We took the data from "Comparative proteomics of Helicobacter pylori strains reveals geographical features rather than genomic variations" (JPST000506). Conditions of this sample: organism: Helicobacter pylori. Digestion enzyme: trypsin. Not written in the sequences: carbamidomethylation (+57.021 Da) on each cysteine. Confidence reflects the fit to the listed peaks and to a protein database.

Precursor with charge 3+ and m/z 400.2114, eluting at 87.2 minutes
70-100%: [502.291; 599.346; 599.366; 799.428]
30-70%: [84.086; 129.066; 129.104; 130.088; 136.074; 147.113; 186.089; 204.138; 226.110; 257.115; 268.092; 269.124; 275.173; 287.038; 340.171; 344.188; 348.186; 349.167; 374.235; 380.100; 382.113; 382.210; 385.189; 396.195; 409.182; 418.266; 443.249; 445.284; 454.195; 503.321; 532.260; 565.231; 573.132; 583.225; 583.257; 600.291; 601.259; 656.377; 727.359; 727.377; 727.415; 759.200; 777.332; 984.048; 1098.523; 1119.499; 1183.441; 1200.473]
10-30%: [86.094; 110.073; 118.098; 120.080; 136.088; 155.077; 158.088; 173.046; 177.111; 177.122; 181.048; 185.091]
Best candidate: GAANASAGPGAVAGK [99%]
Modified residues: none; Monoisotopic mass: 1197.6102 Da; Precursor mass error: +1.8 ppm; Intensity explained: 34%; Bond coverage: 12 of 14; Precursor neutral mass: 1197.612 Da
Assignments: b2 at 129.066, y1-H2O at 129.104, y1-NH3 at 130.088, y1 at 147.113, y2 at 204.138, y3 at 275.173, y4 at 374.235, b5 at 385.189, y11^2+ at 443.249, y5 at 445.284, b6-H2O at 454.195, y6 at 502.291, b8-NH3 at 583.257, y7 at 599.346, b8 at 600.291, y8 at 656.377, y9 at 727.415